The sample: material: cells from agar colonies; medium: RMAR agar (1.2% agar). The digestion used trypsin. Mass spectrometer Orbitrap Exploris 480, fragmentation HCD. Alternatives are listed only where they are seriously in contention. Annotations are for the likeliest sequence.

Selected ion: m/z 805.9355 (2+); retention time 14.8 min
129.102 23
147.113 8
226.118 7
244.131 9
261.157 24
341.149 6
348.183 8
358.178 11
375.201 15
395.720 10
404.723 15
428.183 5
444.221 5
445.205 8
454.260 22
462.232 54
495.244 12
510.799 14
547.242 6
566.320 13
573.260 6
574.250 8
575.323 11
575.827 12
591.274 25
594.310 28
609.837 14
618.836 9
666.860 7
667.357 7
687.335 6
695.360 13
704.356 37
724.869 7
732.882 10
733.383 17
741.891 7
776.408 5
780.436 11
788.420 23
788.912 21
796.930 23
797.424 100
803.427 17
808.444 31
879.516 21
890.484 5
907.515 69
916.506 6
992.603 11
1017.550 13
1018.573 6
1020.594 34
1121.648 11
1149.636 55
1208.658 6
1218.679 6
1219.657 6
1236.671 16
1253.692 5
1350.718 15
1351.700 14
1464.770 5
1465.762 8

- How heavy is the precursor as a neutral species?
  A neutral mass of 1609.856 Da follows from (m/z − 1.00728) × 2.

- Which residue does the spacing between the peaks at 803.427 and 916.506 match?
  The gap amounts to 113.079; the matching residue is leucine or isoleucine (L/I) at residue mass 113.084.

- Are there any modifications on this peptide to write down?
  No, there is none to report.

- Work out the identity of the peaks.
  147.113 is y1 +K, 261.157 is y2 +N, 375.201 is y3 +N, 462.232 is y4 +S, 591.274 is y5 +E, 704.356 is y6 +L, 803.427 is y7 +V, 916.506 is y8 +L, 1017.550 is y9 +T, 1253.692 is y11 +HV, 358.178 is b3 +RSN, 495.244 is b4 +H, 594.310 is b5 +V, 695.360 is b6 +T, 808.444 is b7 +L, 404.723 is b7 2+, 907.515 is b8 +V, 454.260 is b8 2+, 1020.594 is b9 +L, 510.799 is b9 2+, 1149.636 is b10 +E, 575.323 is b10 2+, 1236.671 is b11 +S, 618.836 is b11 2+, 1350.718 is b12 +N, 1464.770 is b13 +N, 732.882 is b13 2+, 129.102 is y1-H2O, 244.131 is y2-NH3, 444.221 is y4-H2O, 445.205 is y4-NH3, 573.260 is y5-H2O, 574.250 is y5-NH3, 687.335 is y6-NH3, 395.720 is b7-H2O 2+, 890.484 is b8-NH3, 566.320 is b10-H2O 2+, 1218.679 is b11-H2O, 1219.657 is b11-NH3, 609.837 is b11-H2O 2+, 666.860 is b12-H2O 2+, 667.357 is b12-NH3 2+, 879.516 is a8, 992.603 is a9, 1121.648 is a10, 796.930 is prec-H2O 2+, 797.424 is prec-NH3 2+, 575.827 is b10 2+ iso1, 733.383 is b13 2+ iso1, 1465.762 is b13 iso1

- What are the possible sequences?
  RSNHVTLVLESNNK
Est. probability: 0.99

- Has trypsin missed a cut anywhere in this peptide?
  It contains 1, located after R1.

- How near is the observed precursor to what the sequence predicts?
  Error +1.8 ppm vs. calculated m/z 805.9341.

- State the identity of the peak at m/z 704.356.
  At m/z 704.356: y6, corresponding to the last 6 residues (LESNNK), charge 1+.

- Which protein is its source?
  Large ribosomal subunit protein uL22 (rplV, F0REZ7, Cellulophaga lytica), residues 119 to 132.